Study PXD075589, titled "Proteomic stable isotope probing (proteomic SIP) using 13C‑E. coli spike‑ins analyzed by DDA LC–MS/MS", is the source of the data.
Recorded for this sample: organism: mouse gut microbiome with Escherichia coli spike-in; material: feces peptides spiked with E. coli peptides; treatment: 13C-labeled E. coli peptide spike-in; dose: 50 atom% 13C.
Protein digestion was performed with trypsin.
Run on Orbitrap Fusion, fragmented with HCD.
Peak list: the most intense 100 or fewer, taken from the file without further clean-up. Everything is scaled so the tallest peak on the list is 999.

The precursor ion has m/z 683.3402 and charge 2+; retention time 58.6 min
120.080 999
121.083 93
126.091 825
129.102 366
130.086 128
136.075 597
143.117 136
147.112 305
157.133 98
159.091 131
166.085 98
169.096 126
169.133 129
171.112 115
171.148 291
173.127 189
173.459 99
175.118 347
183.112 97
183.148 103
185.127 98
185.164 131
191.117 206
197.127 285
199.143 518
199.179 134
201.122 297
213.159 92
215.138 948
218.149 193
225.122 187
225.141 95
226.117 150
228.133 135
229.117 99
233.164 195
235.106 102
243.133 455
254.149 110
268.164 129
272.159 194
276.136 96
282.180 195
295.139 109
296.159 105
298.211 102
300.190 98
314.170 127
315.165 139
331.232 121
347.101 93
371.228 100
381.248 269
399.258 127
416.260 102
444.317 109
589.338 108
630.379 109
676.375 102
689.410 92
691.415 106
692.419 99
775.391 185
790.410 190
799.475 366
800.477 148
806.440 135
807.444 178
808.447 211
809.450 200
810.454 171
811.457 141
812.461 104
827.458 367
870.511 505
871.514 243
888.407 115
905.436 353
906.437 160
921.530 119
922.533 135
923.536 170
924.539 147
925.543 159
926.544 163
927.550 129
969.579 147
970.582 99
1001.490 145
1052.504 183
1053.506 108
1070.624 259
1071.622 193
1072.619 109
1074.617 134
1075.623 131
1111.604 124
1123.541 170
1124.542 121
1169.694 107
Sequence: ELAFDC[Carbamidomethyl]ADLLAK
Confidence: near certain
Runners-up: n/a
Modifications: carbamidomethylation on C6
Formula: C60H96N14O20S
Bond coverage: 9 of 11
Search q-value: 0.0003
Order not fixed by the main ion series: E1-L2, A7-D8
Ion assignments: 147.112 (y1+); 218.149 (y2+); 331.232 (y3+); 444.317 (y4+); 630.379 (y6+); 790.410 (y7+); 905.436 (y8+); 1052.504 (y9+); 1123.541 (y10+); 243.133 (b2+); 314.170 (b3+); 129.102 (y1-H2O+); 130.086 (y1-NH3+); 201.122 (y2-NH3+); 888.407 (y8-NH3+); 225.122 (b2-H2O+); 296.159 (b3-H2O+); 215.138 (a2+); 298.211 (int(LLA)); 347.101 (int(DC[Carbamidomethyl]A)); 120.080 (immonium F); 121.083 (immonium F isotope); 906.437 (y8+ isotope); 1053.506 (y9+ isotope); 1124.542 (y10+ isotope)